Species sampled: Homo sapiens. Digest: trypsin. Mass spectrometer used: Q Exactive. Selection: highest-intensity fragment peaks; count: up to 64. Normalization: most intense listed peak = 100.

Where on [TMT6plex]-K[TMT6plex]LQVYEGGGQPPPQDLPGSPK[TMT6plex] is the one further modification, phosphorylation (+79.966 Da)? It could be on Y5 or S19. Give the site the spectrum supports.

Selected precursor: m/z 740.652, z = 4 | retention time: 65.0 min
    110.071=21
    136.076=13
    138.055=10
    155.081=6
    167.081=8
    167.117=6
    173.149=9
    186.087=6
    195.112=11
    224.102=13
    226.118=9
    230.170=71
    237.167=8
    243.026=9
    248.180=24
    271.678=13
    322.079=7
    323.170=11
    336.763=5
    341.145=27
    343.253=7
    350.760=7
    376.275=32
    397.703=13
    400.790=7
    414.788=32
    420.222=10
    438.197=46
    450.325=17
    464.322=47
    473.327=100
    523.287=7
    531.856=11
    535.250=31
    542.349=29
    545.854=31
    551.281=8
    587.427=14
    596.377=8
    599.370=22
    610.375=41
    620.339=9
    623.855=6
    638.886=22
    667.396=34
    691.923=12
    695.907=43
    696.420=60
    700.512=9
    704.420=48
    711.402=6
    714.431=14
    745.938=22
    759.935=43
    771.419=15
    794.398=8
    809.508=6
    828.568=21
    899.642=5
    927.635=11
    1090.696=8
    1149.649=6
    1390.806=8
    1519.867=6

ion(s): b6++ at 610.375, b9++ at 695.907 and b10++ at 759.935 | fits: S19 | does not fit: Y5. The peptide is [TMT6plex]-K[TMT6plex]LQVYEGGGQPPPQDLPGS[Phospho]PK[TMT6plex]; the site is S19.

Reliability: 99%
Fragment annotation:
  136.076 Y immonium
  155.081 int. PG
  167.117 int. PP-CO
  186.087 int. GQ
  195.112 int. PP
  226.118 int. QP
  230.170 intact tag
  237.167 y2++
  271.678 y3-H3PO4++
  322.079 int. PGS[Phospho]
  323.170 int. QPP
  341.145 int. PQD
  350.760 b2++
  376.275 y1
  397.703 y5++
  414.788 b3++
  420.222 int. QPPP
  438.197 int. PPQD
  464.322 b4++
  473.327 y2
  535.250 int. PPPQD
  542.349 y3-H3PO4
  545.854 b5++
  551.281 int. PPQDL
  587.427 b1
  599.370 y4-H3PO4
  610.375 b6++
  623.855 y10-H3PO4++
  638.886 b7++
  667.396 b8++
  695.907 b9++
  696.420 y5-H3PO4
  700.512 b2
  759.935 b10++
  794.398 y5
  809.508 y6-H3PO4
  828.568 b3
  899.642 a4
  927.635 b4
  1090.696 b5
  1149.649 y9-H3PO4
  1390.806 b9